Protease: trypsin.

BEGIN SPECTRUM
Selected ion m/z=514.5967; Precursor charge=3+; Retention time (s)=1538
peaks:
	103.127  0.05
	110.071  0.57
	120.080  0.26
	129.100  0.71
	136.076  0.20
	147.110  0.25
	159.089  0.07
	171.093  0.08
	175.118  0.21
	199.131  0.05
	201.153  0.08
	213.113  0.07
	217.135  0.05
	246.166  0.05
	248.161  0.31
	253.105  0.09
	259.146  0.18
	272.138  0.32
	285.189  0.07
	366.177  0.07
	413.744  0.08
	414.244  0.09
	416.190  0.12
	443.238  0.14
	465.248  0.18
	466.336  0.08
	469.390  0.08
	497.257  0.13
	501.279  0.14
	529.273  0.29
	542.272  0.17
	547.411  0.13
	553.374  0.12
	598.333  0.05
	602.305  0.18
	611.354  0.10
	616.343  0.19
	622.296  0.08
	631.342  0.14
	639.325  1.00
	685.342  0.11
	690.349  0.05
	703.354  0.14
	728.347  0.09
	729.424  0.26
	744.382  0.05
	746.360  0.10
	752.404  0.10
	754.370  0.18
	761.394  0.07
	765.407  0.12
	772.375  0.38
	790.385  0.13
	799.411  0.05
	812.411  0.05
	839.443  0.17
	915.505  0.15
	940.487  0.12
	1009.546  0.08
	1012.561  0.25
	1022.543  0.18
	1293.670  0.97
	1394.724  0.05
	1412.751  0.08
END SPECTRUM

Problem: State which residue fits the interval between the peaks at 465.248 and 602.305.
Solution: gap=137.057; residue=histidine (H); residue mass=137.059

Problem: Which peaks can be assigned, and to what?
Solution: 175.118 -> y1 +R | 542.272 -> y4 +FGY | 639.325 -> y5 +P | 752.404 -> y6 +I | 839.443 -> y7 +S | 940.487 -> y8 +T | 366.177 -> b3 +HDI | 465.248 -> b4 +V | 602.305 -> b5 +H | 703.354 -> b6 +T | 790.385 -> b7 +S | 622.296 -> y5-NH3 | 685.342 -> b6-H2O | 772.375 -> b7-H2O | 443.238 -> b8-H2O^2 | 110.071 -> imm(H) | 120.080 -> imm(F) | 136.076 -> imm(Y)

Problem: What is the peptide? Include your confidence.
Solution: HDIVHTSIPFGYR (0.90)
Probably mixed in: RDGSLPWLRPDTK, charge 3, m/z 514.28; its peaks: 248.161 -> y2 | 416.190 -> b4 | 529.273 -> b5 | 616.343 -> y5 | 729.424 -> y6 | 915.505 -> y7 | 1012.561 -> y8 | 1293.670 -> b11 | 1394.724 -> b12